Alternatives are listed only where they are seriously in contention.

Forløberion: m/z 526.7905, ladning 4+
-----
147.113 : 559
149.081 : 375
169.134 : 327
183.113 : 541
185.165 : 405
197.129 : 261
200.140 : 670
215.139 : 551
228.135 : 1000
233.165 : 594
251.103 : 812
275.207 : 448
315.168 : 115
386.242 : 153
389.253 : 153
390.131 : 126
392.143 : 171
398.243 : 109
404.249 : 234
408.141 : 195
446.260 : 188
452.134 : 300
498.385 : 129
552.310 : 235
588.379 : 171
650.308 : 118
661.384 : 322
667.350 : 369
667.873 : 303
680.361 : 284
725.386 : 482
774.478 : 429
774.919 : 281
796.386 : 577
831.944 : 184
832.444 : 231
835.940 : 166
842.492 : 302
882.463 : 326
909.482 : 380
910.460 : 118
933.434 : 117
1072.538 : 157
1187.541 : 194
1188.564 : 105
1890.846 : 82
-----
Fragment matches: y1 147.113; y2 275.207; y3 404.249; y11²⁺ 667.873; y12²⁺ 725.386; y13²⁺ 774.919; y14²⁺ 831.944; y15²⁺ 882.463; b2 228.135; y3-H2O 386.242; a2 200.140; int TNV 315.168; y14²⁺ 13C 832.444
ID: LNITNVDAYRDLQAIEKK
Assignment confidence: 99%
Competing matches: n/a
Mods: none
Elemental formula: C92H154N26O30
Theoretical neutral mass: 2103.1324 Da
Error: +0.2 ppm
Share of listed intensity explained: 35%
Protein match: T-complex protein 1 subunit epsilon (PF3D7_0320300, O97282)
Position in protein: 261-278
Organism: Plasmodium falciparum
Observed mass: 2103.133 Da
Stretches of unproven order: L1-N2, A8-I15

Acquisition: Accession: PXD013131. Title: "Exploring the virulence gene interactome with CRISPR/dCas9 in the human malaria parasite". Source organism: Plasmodium falciparum 3D7. Recorded for this sample: strain: 3D7. enzyme=trypsin. Spectra were acquired by HCD fragmentation; the instrument was Q Exactive HF-X.